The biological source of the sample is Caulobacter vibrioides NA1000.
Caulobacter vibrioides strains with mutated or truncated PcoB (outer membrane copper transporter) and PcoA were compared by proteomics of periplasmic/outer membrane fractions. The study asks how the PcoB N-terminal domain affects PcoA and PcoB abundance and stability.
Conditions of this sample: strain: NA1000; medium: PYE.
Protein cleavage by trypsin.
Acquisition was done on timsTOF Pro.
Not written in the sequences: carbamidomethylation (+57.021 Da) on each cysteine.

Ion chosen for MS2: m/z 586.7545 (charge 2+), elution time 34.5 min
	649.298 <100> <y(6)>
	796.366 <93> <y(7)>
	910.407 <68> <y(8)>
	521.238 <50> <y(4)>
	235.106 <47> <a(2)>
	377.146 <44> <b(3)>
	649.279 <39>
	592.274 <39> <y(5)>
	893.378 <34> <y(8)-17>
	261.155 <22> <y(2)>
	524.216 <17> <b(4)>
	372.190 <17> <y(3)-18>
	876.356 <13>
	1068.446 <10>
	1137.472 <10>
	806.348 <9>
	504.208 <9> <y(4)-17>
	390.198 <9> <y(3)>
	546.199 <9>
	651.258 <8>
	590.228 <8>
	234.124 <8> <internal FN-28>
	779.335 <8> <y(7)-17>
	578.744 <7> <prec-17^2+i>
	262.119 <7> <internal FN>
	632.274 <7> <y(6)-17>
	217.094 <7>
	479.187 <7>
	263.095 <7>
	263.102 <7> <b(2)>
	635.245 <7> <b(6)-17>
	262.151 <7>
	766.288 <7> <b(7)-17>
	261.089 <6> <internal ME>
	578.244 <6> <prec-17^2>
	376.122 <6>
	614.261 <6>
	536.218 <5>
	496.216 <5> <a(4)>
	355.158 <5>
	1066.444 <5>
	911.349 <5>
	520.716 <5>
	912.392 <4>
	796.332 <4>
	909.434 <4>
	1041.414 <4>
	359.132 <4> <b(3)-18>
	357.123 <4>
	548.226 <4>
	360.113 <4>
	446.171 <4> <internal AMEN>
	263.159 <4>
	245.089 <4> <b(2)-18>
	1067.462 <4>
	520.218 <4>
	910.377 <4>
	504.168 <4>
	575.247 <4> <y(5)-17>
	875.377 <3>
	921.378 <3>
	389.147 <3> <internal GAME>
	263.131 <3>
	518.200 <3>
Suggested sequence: DFNFGAMENK (confidence 99%)
Modified residues: none
Bond coverage: 7 of 9
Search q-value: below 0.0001
Protein's organism: Caulobacter vibrioides